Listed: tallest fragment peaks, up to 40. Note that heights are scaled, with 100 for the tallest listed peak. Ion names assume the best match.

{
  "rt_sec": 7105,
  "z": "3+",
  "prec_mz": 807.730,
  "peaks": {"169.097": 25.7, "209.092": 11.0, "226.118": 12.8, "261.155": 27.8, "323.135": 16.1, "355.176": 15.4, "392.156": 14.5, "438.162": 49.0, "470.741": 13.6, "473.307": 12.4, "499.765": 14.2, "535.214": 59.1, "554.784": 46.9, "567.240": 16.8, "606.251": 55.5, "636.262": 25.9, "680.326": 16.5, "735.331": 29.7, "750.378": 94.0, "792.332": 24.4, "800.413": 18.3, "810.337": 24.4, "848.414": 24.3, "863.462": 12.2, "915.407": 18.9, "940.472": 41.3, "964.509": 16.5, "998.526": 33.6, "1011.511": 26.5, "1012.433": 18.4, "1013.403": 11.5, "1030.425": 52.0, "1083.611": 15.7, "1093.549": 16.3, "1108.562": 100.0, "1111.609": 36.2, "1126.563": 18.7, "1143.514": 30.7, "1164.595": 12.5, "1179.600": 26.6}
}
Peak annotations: y2 (261.155), y4 (473.307), y7 (800.413), y9 (940.472), y9^2+ (470.741), y10 (1011.511), y11 (1108.562), y11^2+ (554.784), y12 (1179.600), b7 (810.337), b9 (1030.425), b10 (1143.514), b2-H2O (209.092), b3-H2O (323.135), b4-H2O (438.162), b5-H2O (535.214), b6-H2O (606.251), b7-H2O (792.332), b9-NH3 (1013.403), internal-PA (169.097), internal-PAG (226.118), internal-PAW (355.176)
Sequence: EPNDPAWYGLVAPAGT(-h2o)PDDVINK (0.40)

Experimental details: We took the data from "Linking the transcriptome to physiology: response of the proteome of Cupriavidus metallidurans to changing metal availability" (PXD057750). Sample: Cupriavidus metallidurans CH34. Digestion of the proteins employed trypsin. Data were collected with HCD fragmentation on Orbitrap Exploris 480.